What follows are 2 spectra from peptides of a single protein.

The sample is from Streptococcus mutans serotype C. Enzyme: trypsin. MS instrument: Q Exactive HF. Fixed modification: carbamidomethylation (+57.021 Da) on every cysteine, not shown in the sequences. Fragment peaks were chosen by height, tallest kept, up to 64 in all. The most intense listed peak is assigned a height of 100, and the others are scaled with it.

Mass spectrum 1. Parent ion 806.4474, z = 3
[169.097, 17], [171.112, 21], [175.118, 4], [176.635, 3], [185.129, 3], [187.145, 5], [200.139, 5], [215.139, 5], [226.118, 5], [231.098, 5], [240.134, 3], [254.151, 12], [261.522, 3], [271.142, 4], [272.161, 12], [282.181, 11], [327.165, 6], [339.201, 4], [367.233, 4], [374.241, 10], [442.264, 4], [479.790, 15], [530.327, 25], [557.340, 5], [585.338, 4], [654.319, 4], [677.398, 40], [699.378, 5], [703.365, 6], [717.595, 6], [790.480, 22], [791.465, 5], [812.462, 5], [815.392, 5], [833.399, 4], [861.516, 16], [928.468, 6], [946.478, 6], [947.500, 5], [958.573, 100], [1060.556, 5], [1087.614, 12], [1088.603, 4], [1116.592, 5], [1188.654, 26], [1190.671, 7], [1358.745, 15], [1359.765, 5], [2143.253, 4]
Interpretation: GLSSSSGVSALLGITEPALFGVNLK - 99%
Fragment ions: 958.573 [y9], 677.398 [y6], 1188.654 [y11], 530.327 [y5], 790.480 [y7], 171.112 [b2], 169.097 [int. PA], 861.516 [y8], 1358.745 [y13], 479.790 [y9++], 254.151 [int. SAL-H2O], 272.161 [int. SAL], 1087.614 [y10], 282.181 [int. PAL], 374.241 [y3], 327.165 [b4-H2O], 928.468 [b11-H2O], 946.478 [b11], 215.139 [int. IT], 815.392 [b10-H2O], 1116.592 [b13], 187.145 [int. IT-CO], 231.098 [int. TE], 585.338 [int. PALFGV], 833.399 [b10], 271.142 [int. GVN], 339.201 [y6++], 185.129 [int. AL], 240.134 [b3-H2O]

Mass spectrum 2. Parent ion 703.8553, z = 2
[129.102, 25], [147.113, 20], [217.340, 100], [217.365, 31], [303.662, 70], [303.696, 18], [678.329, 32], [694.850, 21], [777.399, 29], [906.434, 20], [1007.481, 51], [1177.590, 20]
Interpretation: QTGLTEVSTDDLK - 99%
Fragment ions: 1007.481 [y9], 678.329 [y6], 777.399 [y7], 129.102 [y1-H2O], 694.850 [prec-H2O++], 147.113 [y1], 906.434 [y8], 1177.590 [y11]

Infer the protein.
PTS system sucrose-specific EIIBCA component (scrA, P12655).

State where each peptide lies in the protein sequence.
QTGLTEVSTDDLK (79-91), GLSSSSGVSALLGITEPALFGVNLK (384-408).

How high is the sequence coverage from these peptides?
Sequence coverage: 38/664 residues, 6%.